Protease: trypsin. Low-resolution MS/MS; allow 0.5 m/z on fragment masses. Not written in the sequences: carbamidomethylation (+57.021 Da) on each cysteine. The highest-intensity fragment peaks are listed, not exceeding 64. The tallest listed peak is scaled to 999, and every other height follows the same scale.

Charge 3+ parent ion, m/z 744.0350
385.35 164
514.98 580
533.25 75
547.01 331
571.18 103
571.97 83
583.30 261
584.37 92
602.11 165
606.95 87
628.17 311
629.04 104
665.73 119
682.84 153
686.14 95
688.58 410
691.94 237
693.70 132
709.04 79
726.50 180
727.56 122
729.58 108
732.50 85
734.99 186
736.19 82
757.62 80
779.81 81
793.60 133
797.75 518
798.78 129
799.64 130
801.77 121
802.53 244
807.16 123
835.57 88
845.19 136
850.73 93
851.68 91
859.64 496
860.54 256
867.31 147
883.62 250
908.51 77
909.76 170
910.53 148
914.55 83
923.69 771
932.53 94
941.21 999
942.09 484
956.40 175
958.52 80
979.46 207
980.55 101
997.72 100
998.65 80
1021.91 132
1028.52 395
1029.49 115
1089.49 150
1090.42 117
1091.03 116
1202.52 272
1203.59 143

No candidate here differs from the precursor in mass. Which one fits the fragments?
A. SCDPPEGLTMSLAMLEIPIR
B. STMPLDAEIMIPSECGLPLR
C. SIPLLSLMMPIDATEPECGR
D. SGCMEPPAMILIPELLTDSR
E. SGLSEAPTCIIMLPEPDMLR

Which one? B, STMPLDAEIMIPSECGLPLR. b and y ions matched: 4 for A, 14 for B, 2 for C, 1 for D and 0 for E.

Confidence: very strong
Fragment matches: y3 at 385.35; y9 at 1028.52; y9^2 at 514.98; y10^2 at 571.18; y14^2 at 793.60; b8 at 845.19; b9 at 958.52; b10 at 1089.49; b11 at 1202.52; b11^2 at 602.11; b17^2 at 923.69; y12^2 or b13^2 at 693.70; b17-H2O^2 or y8-NH3 at 914.55; y9+i at 1029.49; b10+i at 1090.42; b11+i at 1203.59